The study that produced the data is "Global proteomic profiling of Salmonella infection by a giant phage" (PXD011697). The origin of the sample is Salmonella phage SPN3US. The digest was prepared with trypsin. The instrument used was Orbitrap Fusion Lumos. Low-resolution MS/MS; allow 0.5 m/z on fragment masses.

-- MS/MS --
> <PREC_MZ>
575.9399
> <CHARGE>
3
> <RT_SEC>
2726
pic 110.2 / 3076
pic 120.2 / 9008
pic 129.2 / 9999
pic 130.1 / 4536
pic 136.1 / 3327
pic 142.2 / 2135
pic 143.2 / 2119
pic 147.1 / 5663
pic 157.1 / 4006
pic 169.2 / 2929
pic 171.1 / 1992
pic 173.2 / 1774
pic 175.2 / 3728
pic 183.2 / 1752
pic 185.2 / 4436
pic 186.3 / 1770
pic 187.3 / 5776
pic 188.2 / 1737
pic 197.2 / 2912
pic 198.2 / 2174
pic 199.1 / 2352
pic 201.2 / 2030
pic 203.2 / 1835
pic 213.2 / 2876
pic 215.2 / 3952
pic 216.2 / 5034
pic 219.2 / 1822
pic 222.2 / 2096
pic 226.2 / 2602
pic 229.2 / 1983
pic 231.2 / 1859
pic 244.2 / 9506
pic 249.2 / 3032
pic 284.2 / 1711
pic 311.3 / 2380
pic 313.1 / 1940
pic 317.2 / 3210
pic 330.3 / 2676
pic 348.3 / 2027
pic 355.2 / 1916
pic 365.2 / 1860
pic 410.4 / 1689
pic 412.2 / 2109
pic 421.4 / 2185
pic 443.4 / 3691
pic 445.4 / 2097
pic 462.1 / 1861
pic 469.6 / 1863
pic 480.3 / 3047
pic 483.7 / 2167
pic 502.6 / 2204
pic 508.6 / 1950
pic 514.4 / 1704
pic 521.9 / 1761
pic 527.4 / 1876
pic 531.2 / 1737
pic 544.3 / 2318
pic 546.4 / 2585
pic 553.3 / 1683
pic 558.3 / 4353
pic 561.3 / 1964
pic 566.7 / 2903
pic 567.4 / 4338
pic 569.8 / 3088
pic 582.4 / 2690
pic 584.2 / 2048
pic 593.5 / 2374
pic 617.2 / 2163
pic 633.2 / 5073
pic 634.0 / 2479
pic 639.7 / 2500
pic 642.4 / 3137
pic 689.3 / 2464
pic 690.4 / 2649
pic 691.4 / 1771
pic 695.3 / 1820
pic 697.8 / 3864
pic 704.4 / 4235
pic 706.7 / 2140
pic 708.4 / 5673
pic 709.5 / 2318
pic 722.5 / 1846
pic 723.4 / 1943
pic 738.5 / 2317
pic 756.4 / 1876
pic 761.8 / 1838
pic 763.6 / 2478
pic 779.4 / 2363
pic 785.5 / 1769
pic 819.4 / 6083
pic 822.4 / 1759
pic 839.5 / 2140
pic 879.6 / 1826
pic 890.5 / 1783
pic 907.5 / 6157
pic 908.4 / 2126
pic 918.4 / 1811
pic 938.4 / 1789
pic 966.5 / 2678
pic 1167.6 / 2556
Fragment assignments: y1 = 147.1; y3 = 317.2; y4 = 480.3; y6 = 704.4; y7 = 819.4; y7^2 = 410.4; y8 = 966.5; y8^2 = 483.7; y9^2 = 527.4; y11 = 1167.6; y11^2 = 584.2; y14^2 = 756.4; b2 = 215.2; b9 = 907.5; y1-H2O = 129.2; b4-H2O = 412.2; b9-H2O^2 = 445.4; a2 = 187.3; imm(H) = 110.2; imm(F) = 120.2; imm(Y) = 136.1; b9 isotope = 908.4
Candidate sequences:
1. ITNTEGGSFN(+0.98)SHYGIK (99%)
PTMs: deamidation on N10
Intensity explained: 30%
Bonds covered: 9 of 15
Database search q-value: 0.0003